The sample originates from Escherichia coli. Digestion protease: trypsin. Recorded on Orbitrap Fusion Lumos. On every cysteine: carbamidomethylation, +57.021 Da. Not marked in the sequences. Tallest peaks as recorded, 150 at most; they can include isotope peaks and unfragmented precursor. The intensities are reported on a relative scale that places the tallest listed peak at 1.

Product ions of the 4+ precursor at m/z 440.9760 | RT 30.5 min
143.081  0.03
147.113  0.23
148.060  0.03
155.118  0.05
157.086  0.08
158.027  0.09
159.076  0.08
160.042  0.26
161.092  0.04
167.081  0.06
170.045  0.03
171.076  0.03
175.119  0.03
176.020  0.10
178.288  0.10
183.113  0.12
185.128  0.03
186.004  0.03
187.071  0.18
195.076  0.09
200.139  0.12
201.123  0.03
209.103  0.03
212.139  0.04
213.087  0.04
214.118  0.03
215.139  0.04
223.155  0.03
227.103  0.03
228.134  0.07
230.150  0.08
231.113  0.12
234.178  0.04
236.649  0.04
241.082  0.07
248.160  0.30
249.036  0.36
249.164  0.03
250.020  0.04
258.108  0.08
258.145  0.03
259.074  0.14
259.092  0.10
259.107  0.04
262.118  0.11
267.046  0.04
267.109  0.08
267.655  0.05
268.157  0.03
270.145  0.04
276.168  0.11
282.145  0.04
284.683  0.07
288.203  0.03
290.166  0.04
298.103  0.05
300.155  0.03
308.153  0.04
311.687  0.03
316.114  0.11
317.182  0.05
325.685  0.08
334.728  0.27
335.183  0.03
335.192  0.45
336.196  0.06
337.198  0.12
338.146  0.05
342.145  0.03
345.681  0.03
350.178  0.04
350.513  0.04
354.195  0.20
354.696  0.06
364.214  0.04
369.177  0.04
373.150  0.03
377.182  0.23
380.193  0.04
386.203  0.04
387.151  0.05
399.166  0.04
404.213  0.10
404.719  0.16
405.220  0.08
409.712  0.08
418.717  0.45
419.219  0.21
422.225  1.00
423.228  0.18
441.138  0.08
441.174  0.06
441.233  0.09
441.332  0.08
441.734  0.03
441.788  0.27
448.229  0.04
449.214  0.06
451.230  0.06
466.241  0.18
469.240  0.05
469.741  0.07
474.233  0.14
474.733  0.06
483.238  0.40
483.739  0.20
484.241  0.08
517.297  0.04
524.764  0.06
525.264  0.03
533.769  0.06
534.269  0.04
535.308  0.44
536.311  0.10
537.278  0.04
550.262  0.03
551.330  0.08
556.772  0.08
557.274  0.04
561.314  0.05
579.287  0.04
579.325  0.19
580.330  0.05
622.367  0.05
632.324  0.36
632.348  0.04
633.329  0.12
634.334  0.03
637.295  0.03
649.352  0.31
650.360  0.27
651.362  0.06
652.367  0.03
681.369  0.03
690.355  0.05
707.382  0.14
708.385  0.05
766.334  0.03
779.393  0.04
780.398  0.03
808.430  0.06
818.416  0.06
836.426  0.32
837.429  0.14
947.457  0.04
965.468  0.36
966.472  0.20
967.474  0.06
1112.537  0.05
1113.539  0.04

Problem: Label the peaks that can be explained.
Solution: y1+ = 147.113, y2+ = 248.160, y3+ = 335.192, y4+ = 422.225, y5+ = 535.308, y6+ = 649.352, b2+ = 200.139, b3+ = 337.198, b4+ = 466.241, b5+ = 579.325, b5++ = 290.166, b6++ = 325.685, b7+ = 707.382, b7++ = 354.195, b8+ = 836.426, b8++ = 418.717, b9+ = 965.468, b9++ = 483.238, b10+ = 1112.537, b10++ = 556.772, y2-H2O+ = 230.150, y3-H2O+ = 317.182, y4-H2O+ = 404.213, y5-H2O+ = 517.297, y6-NH3+ = 632.324, y7-NH3+ = 779.393, b2-NH3+ = 183.113, b4-H2O+ = 448.229, b4-NH3+ = 449.214, b5-H2O+ = 561.314, b6-H2O+ = 632.348, b7-NH3+ = 690.355, b7-NH3++ = 345.681, b8-H2O+ = 818.416, b8-H2O++ = 409.712, b9-H2O+ = 947.457, b9-H2O++ = 474.233, a5+ = 551.330, a8+ = 808.430, int. GE-CO = 159.076, int. IA = 185.128, int. GE = 187.071, int. LS = 201.123, int. AH = 209.103, int. NL = 228.134, int. EE-H2O = 241.082, int. AGE = 258.108, int. EE = 259.092, int. FN = 262.118, int. HE = 267.109, int. GEE-H2O = 298.103, int. GEE = 316.114, int. AHE = 338.146, int. HEI = 380.193, int. AGEE = 387.151, int. AHEI = 451.230, y2+ 13C = 249.164, y3+ 13C = 336.196, b7++ 13C = 354.696, b8++ 13C = 419.219, y4+ 13C = 423.228, b9-H2O++ 13C = 474.733, b9++ 13C = 483.739, b9++ 13C2 = 484.241, y5+ 13C = 536.311, b10++ 13C = 557.274, b5+ 13C = 580.330, y6-NH3+ 13C = 633.329, y6-NH3+ 13C2 = 634.334, b7+ 13C = 708.385, y7-NH3+ 13C = 780.398, b8+ 13C = 837.429, b9+ 13C = 966.472, b9+ 13C2 = 967.474, b10+ 13C = 1113.539

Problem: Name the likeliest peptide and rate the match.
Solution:
  KAHEIAGEEFNLSSTK (confidence 99%)

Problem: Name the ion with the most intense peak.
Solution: The annotation at m/z 422.225 is y4+, which stands for the last 4 residues (SSTK), charge 1+.

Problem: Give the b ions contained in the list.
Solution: b2, b3, b4, b5, b6, b7, b8, b9 and b10.

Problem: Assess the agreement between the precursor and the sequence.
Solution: Referenced to the computed m/z of 440.9758, the error is +0.5 ppm.